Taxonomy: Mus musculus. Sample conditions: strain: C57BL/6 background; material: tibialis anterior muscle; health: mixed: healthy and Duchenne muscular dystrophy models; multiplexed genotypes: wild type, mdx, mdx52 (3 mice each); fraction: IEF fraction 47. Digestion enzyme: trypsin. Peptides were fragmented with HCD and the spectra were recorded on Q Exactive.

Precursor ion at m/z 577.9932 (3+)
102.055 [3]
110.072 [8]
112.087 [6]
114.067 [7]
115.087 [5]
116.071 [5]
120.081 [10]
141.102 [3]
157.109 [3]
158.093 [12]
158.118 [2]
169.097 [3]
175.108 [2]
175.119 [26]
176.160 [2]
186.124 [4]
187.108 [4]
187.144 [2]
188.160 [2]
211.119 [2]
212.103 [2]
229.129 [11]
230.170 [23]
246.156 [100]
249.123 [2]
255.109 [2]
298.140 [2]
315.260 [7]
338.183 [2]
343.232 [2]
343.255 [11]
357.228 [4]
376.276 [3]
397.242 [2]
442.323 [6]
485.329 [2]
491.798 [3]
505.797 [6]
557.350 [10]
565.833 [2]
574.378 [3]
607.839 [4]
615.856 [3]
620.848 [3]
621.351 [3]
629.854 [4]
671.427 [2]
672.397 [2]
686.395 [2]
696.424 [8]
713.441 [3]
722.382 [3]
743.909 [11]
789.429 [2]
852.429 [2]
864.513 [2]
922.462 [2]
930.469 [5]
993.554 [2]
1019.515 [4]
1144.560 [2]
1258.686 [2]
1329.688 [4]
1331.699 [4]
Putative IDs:
  [+229.1629]-IVDRPAEFTIDAR | 99%
Modifications: a TMT 6/10/11-plex tag on the N-terminus; Molecular formula: C74[13C]4H127N20[15N]O23; Mass error: +3.4 ppm; Intensity explained: 75%; Bonds covered: 10 of 12; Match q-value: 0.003; Termini: one end was not made by the enzyme
Explained peaks:
immonium E 102.055
immonium R-NH3 112.087
immonium F 120.081
internal PA-CO 141.102
y1-H2O 157.109
y1-NH3 158.093
internal PA 169.097
y1 175.119
y2-NH3 229.129
tag ion 230.170
y2 246.156
internal FT 249.123
internal PAE 298.140
a1 315.260
b1 343.255
b4^2 357.228
b5-NH3^2 397.242
b2 442.323
b7^2 505.797
b3 557.350
b9-H2O^2 620.848
b9-H2O^2+i 621.351
b9^2 629.854
b10^2 686.395
b4-NH3 696.424
y6 722.382
b11^2 743.909
b6-NH3 864.513
y8 922.462
b7-NH3 993.554
y9 1019.515